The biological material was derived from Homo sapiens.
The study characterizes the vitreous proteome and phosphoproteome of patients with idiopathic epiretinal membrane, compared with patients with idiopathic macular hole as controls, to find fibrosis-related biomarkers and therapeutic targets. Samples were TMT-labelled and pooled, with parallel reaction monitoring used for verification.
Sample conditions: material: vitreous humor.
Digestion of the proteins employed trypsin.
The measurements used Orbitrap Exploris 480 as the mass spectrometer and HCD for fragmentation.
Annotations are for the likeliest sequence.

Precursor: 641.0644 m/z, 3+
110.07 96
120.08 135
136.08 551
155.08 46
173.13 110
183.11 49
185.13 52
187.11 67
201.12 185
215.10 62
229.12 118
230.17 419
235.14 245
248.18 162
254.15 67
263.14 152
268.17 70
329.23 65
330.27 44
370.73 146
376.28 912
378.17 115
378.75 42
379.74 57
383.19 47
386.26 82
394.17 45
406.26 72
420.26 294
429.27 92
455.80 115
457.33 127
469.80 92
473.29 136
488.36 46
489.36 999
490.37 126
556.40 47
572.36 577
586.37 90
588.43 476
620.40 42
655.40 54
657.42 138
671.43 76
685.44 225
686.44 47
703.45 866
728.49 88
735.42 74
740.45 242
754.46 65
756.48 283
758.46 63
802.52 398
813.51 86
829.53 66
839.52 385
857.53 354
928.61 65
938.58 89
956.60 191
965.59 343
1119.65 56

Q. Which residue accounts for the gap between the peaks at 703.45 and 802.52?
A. The spacing of 99.07 matches valine (V), whose residue mass is 99.07.

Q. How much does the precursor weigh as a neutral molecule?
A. First m/z − 1.00728, then × 3: 1920.171 Da.

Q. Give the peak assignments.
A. 489.36 (y2), 376.28 (y1), 703.45 (y4), 572.36 (b3), 136.08 (immonium Y), 588.43 (y3), 230.17 (whole tag), 802.52 (y5), 839.52 (b6-H2O), 857.53 (b6), 965.59 (y6), 420.26 (b6-H2O++), 756.48 (b5), 235.14 (int VY-CO), 685.44 (b4), 956.60 (b7), 201.12 (int TV), 263.14 (int VY), 473.29 (int K(+229.16)D), 457.33 (b2), 229.12 (int DL), 378.17 (int YVD), 173.13 (int TV-CO), 429.27 (b6++), 469.80 (b7-H2O++), 586.37 (int K(+229.16)DL), 938.58 (b7-H2O), 728.49 (a5), 187.11 (int VD-CO), 829.53 (a6), 928.61 (a7), 215.10 (int VD), 1119.65 (b8), 185.13 (int LA), 183.11 (int TV-H2O)

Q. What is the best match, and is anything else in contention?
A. VK(+229.16)DLATVYVDVLK(+229.16) (99%)